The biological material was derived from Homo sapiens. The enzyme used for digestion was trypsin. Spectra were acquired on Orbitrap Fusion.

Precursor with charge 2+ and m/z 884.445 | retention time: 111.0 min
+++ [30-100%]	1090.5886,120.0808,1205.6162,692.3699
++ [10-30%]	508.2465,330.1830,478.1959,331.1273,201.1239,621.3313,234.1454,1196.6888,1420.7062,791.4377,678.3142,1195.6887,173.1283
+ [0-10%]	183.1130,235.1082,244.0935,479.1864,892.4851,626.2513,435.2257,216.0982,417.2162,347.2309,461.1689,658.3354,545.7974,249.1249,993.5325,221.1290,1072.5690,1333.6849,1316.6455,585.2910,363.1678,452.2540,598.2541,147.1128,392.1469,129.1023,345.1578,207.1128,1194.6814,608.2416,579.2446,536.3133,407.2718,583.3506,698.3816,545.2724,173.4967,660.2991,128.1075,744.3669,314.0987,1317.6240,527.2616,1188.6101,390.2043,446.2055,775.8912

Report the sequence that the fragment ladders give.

Precursor (2+) at m/z 884.445: neutral mass 1766.875 Da.

Beginning at water plus a proton (19.018), read the y ions from the C-terminus:
y1 147.1128: +128.0950 = K
y2 234.1454: +87.0326 = S
y3 347.2309: +113.0855 = L/I
y4 508.2465: +161.0156 = C(+58.01)
y5 621.3313: +113.0848 = L/I
y6 692.3699: +71.0386 = A
y7 791.4377: +99.0678 = V
y8 892.4851: +101.0474 = T
y9 993.5325: +101.0474 = T
y10 1090.5886: +97.0561 = P
y11 1205.6162: +115.0276 = D
y12 1333.6849: +128.0687 = Q
y13 1420.7062: +87.0213 = S
Mass difference, last y ion to MH+: 347.18 = an unassigned stretch

b ladder, starting at 1.007 for a proton, read from the N-terminus:
b2 201.1239: +200.1166 = possibly L/I + S, or T + V
b4 435.2257: +234.1018 = possibly A + Y, or F + S, or H + P
b6 678.3142: +243.0885 = possibly D + Q, or E + N, or G + W

Joining the ladders at b 201.1239 and y 1420.7062: 147.06 = F

That gives [200.1166]FSQDPTTVALC[Carboxymethyl]LSK; these steps do not settle the rest. Any L could be I.

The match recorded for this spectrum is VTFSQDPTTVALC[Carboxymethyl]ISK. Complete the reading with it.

200.1166: VT, 200.116 by calculation
Whole peptide: calculated 1766.876 Da, measured 1766.875.

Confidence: 99%
Peaks accounted for:
- 120.0808: immonium F
- 129.1023: y1-H2O
- 147.1128: y1
- 173.1283: a2
- 183.1130: b2-H2O
- 201.1239: b2
- 207.1128: FS-CO internal
- 216.0982: SQ internal
- 221.1290: TF-CO internal
- 234.1454: y2
- 235.1082: FS internal
- 244.0935: QD internal
- 249.1249: TF internal
- 330.1830: b3-H2O
- 331.1273: SQD internal
- 345.1578: FSQ-H2O internal
- 347.2309: y3
- 363.1678: FSQ internal
- 417.2162: b4-H2O
- 435.2257: b4
- 478.1959: FSQD internal
- 508.2465: y4
- 545.2724: b5-H2O
- 545.7974: y10++
- 583.3506: PTTVAL internal
- 621.3313: y5
- 658.3354: y12-H2O++
- 660.2991: b6-H2O
- 678.3142: b6
- 692.3699: y6
- 791.4377: y7
- 892.4851: y8
- 993.5325: y9
- 1072.5690: y10-H2O
- 1090.5886: y10
- 1205.6162: y11
- 1316.6455: y12-NH3
- 1333.6849: y12
- 1420.7062: y13